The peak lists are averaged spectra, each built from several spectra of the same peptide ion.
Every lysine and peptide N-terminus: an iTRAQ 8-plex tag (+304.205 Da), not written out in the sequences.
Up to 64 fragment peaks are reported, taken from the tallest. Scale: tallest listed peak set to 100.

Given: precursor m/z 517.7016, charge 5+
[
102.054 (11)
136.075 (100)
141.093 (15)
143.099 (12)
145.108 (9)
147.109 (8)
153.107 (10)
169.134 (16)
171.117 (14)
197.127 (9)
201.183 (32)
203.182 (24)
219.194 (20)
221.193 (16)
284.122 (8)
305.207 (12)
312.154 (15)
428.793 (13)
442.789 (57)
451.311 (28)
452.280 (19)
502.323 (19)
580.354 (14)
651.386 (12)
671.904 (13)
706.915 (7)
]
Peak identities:
imm(E) 102.05
imm(Y) 136.08
int. PV-28 169.13
int. PV 197.13
whole tag 305.21
int. PVD 312.15
b2^2 442.79
y1 451.31
b1 452.28
y2 580.35
y3 651.39
b6^2 671.90
b7-17^2 706.92
Suggested sequence: FKFPVDSVELYAEK
Estimated probability: 0.90
Formula: C101[13C]21H190N25[15N]3O32
Explained intensity: 61%
Backbone bonds with an ion: 6 of 13

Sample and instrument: Species of origin: Arabidopsis thaliana. Which fragmentation method? HCD.